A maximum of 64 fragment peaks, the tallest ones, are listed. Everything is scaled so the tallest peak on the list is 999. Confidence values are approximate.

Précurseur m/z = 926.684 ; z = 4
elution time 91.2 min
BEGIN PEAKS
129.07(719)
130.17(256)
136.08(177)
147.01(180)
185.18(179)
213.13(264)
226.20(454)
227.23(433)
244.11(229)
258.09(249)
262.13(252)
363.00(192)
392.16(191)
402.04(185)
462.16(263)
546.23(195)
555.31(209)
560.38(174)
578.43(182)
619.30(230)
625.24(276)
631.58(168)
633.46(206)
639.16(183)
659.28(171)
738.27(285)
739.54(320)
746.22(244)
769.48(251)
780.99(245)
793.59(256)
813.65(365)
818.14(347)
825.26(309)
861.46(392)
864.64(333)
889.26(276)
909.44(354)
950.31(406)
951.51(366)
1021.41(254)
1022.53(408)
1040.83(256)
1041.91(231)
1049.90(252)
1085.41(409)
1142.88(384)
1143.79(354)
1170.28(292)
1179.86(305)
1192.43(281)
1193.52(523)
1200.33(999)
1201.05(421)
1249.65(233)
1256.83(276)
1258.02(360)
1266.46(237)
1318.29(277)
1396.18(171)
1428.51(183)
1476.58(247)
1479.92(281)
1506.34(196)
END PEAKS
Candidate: NKPGYVSDESDIDDEDFETAVKNLNGILYAEDK, firm, 99%
PTMs: none; Formula: C160H243N39O62; Cleavages seen: 17 of 32; Observed mass: 3702.707 Da; Order not fixed by the main ion series: N1-Y5, E9-D11, E15-E18, T19-A20, V21-K22, N23-L24, N25-I27, A30-E31
Ion assignments: 129.07 [y1-18], 136.08 [Y immonium], 147.01 [y1], 244.11 [y2-18], 262.13 [y2], 462.16 [y4], 560.38 [b5], 625.24 [y5], 659.28 [b6], 738.27 [y6], 746.22 [b7], 825.26 [y15^2], 861.46 [b8], 1022.53 [y9], 1085.41 [y19^2], 1142.88 [y20^2], 1192.43 [b11], 1200.33 [y21^2], 1249.65 [y11], 1256.83 [y22^2], 1476.58 [y13], 1479.92 [y26^2]

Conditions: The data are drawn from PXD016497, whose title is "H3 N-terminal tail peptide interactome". organism=Xenopus laevis. Recorded for this sample: material: egg extract; extract: biotinylated H3.3 N-terminal tail peptide pull-down, streptavidin beads. Proteins were subjected to digestion with trypsin. The peptide ions were fragmented by HCD; the mass spectrometer was Orbitrap Fusion. MS2 resolution: low (0.5 m/z tolerance).